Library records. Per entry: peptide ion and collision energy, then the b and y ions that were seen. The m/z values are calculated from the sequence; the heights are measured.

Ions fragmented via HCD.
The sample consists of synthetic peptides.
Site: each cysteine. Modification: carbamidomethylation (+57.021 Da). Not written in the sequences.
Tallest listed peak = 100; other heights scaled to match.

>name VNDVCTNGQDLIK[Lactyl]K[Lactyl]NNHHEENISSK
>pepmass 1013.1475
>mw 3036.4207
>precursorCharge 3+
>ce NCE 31
329.146   100 b3
1175.075   14 y19++
428.214   12 b4
1118.054   11 y18++
321.177   11 y3
911.458   10 y14++
1225.599   9 y20++
214.119   9 b2
754.858   6 y12++
854.916   6 y13++
1025.514   6 y16++
1089.543   5 y17++
1446.165   4 b24++
654.800   4 y11++
234.145   3 y2
968.000   3 y15++
434.261   3 y4
597.779   3 y10++
147.113   2 y1
677.346   2 y6
806.389   2 y7
1469.683   1 y24++
943.448   1 y8

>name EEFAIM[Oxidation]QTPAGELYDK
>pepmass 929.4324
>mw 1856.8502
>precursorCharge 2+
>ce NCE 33
892.441   100 y8
259.092   42 b2
1268.583   34 y11
993.489   34 y9
406.161   29 b3
425.203   24 y3
538.287   22 y4
477.198   22 b4
724.351   18 y6
262.140   15 y2
1121.547   14 y10
147.113   10 y1
1381.667   9 y12
667.330   5 y5
590.282   5 b5
1452.704   5 y13
795.388   5 y7
634.795   2 y11++
737.317   2 b6

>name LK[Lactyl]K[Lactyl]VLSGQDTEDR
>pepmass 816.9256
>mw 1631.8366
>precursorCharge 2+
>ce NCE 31
514.324   100 b3
1020.459   98 y9
907.375   90 y8
314.207   85 b2
1319.644   84 y11
1119.528   75 y10
175.119   47 y1
820.343   42 y7
613.392   25 b4
520.236   19 y4
290.146   14 y2
635.263   11 y5
760.384   9 y12++
763.322   4 y6
660.326   4 y11++
419.188   4 y3
813.508   2 b6
726.476   2 b5
560.267   2 y10++
998.588   1 b8
454.191   1 y8++
672.356   1 b11++
1519.760   1 y12

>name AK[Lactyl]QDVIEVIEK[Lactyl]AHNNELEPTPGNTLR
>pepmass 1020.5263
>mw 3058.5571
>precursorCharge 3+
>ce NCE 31
175.119   100 y1
272.160   75 b2
1223.632   39 y21++
1394.709   37 y24++
855.468   37 y8
856.441   35 b7
1102.569   27 y19++
1167.090   26 y20++
515.246   19 b4
614.314   17 b5
657.368   16 y6
428.238   15 y8++
1053.035   13 y18++
984.511   11 y9
1273.167   8 y22++
1386.688   8 b24++
288.203   7 y2
503.294   7 y4
996.493   6 y17++
758.416   5 y7
1862.936   4 y16
931.971   4 y16++
1202.106   4 b20++
560.315   3 y5
1197.636   3 b10
803.428   3 b13++
1151.582   2 b19++
860.449   2 b14++
1397.752   2 b11
1038.534   2 b17++
252.150   2 y4++
1591.782   2 y14
955.509   1 b8
1468.789   1 b12
727.398   1 b6
1454.723   1 y13

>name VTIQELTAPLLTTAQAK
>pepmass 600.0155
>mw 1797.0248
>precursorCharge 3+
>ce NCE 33
619.341   100 y6
732.425   84 y7
942.562   49 y9
518.293   36 y5
201.123   31 b2
471.785   29 y9++
417.246   24 y4
845.509   20 y8
571.309   13 b5
346.208   10 y3
147.113   10 y1
218.150   10 y2
856.477   9 b8
507.303   7 y10++
442.266   6 b4
1114.647   6 y11
314.207   6 b3
684.393   6 b6
785.440   5 b7